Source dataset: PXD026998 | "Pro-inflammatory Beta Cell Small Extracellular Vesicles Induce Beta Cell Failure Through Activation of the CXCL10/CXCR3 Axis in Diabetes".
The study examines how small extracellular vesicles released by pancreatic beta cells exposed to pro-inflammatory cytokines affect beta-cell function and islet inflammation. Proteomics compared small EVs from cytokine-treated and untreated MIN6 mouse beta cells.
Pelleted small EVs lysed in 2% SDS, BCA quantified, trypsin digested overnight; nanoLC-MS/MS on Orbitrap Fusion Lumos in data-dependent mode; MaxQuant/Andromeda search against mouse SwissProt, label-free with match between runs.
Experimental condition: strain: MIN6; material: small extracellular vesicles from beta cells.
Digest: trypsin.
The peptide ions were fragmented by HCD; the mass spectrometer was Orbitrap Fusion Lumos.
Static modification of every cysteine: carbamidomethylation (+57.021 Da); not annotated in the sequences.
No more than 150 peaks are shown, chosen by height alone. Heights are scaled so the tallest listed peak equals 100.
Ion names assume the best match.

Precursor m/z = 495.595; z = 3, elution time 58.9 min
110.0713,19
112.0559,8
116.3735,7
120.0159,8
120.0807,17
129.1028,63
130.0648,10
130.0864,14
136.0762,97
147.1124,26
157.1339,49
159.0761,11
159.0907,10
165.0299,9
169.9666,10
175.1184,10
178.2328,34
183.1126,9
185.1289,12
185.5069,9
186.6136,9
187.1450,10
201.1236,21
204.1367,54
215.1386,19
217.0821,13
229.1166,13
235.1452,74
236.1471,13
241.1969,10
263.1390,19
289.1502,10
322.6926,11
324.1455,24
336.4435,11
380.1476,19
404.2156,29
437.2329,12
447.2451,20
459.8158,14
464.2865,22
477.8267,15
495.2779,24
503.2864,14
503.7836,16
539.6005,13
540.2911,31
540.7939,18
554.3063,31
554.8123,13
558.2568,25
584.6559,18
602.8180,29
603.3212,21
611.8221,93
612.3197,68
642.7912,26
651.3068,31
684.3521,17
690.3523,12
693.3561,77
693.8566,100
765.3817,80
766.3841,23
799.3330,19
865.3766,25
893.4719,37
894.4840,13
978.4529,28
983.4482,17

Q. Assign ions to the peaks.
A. y1 (147.1124); y2 (204.1367); y4 (464.2865); y7 (765.3817); y8 (893.4719); y8²⁺ (447.2451); y9²⁺ (503.7836); y10²⁺ (554.3063); y11²⁺ (611.8221); y12²⁺ (693.3561); b2 (263.1390); y1-H2O (129.1028); y1-NH3 (130.0864); y6-H2O (690.3523); y11-H2O²⁺ (602.8180); y12-H2O²⁺ (684.3521); a2 (235.1452); internal TL-CO (187.1450); internal TL (215.1386); internal DT (217.0821); internal YDT (380.1476); immonium F (120.0807); immonium Y (136.0762); a2+i (236.1471); y10²⁺+i (554.8123); y11-H2O²⁺+i (603.3212); y11²⁺+i (612.3197); y12²⁺+i (693.8566); y7+i (766.3841)

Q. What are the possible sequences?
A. VYDTLKGEDFLGK
ID confidence: 99%

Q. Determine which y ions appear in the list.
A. y1, y2, y4, y7, y8, y9, y10, y11 and y12.

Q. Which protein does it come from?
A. Serine-protein kinase ATM (Atm, Q62388), residues 1321 to 1333.